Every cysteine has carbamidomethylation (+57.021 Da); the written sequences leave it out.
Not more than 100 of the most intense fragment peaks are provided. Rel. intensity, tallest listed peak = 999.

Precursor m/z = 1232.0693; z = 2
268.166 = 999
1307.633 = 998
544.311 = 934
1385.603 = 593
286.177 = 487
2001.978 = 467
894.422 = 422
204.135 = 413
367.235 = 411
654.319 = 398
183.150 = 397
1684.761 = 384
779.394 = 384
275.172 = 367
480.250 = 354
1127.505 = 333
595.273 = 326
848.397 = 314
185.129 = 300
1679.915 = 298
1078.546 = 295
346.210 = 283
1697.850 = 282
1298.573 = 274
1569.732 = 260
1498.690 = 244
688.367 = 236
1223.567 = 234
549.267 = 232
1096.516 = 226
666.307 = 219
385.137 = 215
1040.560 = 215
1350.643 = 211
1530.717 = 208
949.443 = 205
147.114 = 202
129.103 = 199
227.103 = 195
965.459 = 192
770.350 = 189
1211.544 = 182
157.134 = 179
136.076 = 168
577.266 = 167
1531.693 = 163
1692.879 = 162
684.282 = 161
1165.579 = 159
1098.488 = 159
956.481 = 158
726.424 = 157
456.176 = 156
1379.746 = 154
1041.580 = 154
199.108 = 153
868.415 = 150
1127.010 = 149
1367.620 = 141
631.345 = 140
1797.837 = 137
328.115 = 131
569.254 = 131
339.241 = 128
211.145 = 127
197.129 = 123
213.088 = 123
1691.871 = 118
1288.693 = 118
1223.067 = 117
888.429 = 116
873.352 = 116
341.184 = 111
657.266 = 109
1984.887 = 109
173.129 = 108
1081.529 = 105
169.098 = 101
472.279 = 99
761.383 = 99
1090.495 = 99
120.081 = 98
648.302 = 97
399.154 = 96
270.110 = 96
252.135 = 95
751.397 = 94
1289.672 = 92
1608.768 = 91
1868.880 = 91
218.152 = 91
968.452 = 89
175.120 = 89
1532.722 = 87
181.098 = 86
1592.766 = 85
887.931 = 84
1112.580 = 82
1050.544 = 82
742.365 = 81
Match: PIGPDDAIDALSSDFTCGSPTAAGK
P(correct): 99%
Could also be: none
Mods: only the fixed ones
Monoisotopic mass: 2462.1271 Da
Share of listed intensity explained: 59%
From protein: Calpastatin (CAST, P20810)
Residues: 225-249
Precursor neutral mass: 2462.124 Da
Stretches of unproven order: P1-I2, P4-D5, P20-T21
Interpreted peaks: 120.08 Imm-F, 129.10 y1-H2O, 147.11 y1, 157.13 internal-AI-CO, 181.10 internal-PT-H2O, 183.15 a2, 185.13 internal-AI, 199.11 internal-PT, 204.14 y2, 211.15 b2, 213.09 internal-PD, 268.17 b3, 270.11 internal-GPD, 275.17 y3, 328.12 internal-PDD, 341.18 internal-PTAA, 346.21 y4, 385.14 internal-GPDD, 399.15 internal-PDDA, 480.25 b5, 544.31 y6, 577.27 b6-H2O, 595.27 b6, 631.35 y7, 648.30 b7-H2O, 666.31 b7, 688.37 y8, 751.40 a8, 761.38 b8-H2O, 779.39 b8, 848.40 y9, 894.42 b9, 949.44 y10, 965.46 b10, 1050.54 a11, 1078.55 b11, 1096.52 y11, 1098.49 y22^2, 1127.01 y23^2, 1127.51 y23^2 isotope, 1165.58 b12, 1211.54 y12, 1223.07 p-H2O^2, 1223.57 p-NH3^2, 1298.57 y13, 1385.60 y14, 1498.69 y15, 1569.73 y16, 1684.76 y17, 1797.84 y18, 1868.88 y19

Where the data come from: The origin of the sample is Homo sapiens. These are HCD spectra.